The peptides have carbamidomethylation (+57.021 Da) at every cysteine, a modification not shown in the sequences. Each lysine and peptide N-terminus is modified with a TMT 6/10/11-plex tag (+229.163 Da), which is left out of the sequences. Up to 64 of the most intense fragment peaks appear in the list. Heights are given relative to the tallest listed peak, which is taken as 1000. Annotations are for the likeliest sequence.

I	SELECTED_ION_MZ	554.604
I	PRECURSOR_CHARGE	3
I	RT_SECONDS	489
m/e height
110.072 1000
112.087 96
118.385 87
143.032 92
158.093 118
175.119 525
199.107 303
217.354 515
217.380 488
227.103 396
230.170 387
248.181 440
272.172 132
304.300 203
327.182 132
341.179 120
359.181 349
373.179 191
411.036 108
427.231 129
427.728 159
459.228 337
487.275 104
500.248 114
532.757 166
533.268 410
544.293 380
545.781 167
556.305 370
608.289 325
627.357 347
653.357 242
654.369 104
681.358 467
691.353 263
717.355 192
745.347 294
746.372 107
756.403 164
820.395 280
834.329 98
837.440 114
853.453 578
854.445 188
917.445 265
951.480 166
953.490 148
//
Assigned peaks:
175.12: y1 +R
691.35: y6
820.40: y7 +E
917.45: y8 +P
459.23: y8(2+)
608.29: b4
745.35: b5 +H
373.18: b5(2+)
158.09: y1-NH3
627.36: y6-CH4SO
853.45: y8-CH4SO
427.23: y8-CH4SO(2+)
544.29: b4-CH4SO
717.36: a5
533.27: precursor-CH4SO(3+)
110.07: immonium H
112.09: immonium R-NH3
230.17: tag ion
Proposed peptides:
1. SM[+15.9949]SGHPEAAQM[+15.9949]VR [90%]
Modified residues: oxidation on M2 and oxidation on M11; Calculated mass: 1660.7864 Da; Matched intensity: 49%; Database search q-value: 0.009; Protein match: Cytoskeleton-associated protein 5 (Ckap5, A0A8I6ALB1); Protein positions: 1477-1489; Measured neutral mass: 1660.790 Da

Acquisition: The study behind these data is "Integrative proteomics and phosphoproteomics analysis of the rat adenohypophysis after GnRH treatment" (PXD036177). This sample is of Rattus norvegicus origin. Digestion protease: trypsin. The mass spectrometer used was Q Exactive HF, with HCD as the fragmentation method.